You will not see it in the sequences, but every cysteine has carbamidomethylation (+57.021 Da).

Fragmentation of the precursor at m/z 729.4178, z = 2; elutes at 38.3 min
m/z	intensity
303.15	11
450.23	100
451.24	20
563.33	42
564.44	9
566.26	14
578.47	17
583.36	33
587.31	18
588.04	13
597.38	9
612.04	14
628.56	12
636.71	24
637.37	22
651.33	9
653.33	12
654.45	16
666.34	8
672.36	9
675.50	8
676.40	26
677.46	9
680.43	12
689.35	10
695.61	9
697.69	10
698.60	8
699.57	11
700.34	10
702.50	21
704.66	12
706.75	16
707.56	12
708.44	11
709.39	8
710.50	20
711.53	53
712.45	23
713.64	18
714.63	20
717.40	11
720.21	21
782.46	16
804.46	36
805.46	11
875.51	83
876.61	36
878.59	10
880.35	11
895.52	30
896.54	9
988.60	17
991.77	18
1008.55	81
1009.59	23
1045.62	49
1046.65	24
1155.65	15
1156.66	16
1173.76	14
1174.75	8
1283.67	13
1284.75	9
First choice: GQVQGIAQLLFQR - confident, 99%
Modifications: none; Calculated monoisotopic mass: 1456.8150 Da; Cleavages seen: 10 of 12; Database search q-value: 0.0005; Organism: Mycobacterium tuberculosis; Measured neutral mass: 1456.821 Da; Order not fixed by the main ion series: G1-V3
Annotation:
- 450.23: y3
- 875.51: y7
- 1008.55: b10
- 1045.62: y9
- 563.33: y4
- 804.46: y6
- 876.61: y7 M+1
- 583.36: b6
- 895.52: b9
- 676.40: y5
- 1046.65: y9 M+1
- 1009.59: b10 M+1
- 637.37: b7-NH3
- 451.24: y3 M+1
- 587.31: y10²⁺
- 988.60: y8
- 782.46: b8
- 654.45: b7
- 1156.66: y10-NH3
- 1155.65: b11
- 566.26: b6-NH3
- 1173.76: y10
- 1283.67: b12
- 303.15: y2
- 805.46: y6 M+1
- 1284.75: b12 M+1
- 896.54: b9 M+1
- 564.44: y4 M+1
- 677.46: y5 M+1
- 1174.75: y10 M+1

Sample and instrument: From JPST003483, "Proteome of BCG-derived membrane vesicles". The sample was taken from Mycobacterium tuberculosis variant bovis BCG. The proteomes of membrane vesicles (extracellular vesicles) from Mycobacterium bovis BCG were compared between two culture conditions: static culture in Sauton's medium, used for vaccine production, and planktonic culture in Mueller-Hinton II broth. Two samples came from each condition. Experimental condition: strain: BCG; material: membrane vesicles; extract: SDS-PAGE in-gel tryptic digest. Proteolysis was carried out with trypsin. The peptides were measured on LTQ Orbitrap Velos Pro. Fragment masses are of low resolution, good to about 0.5 m/z.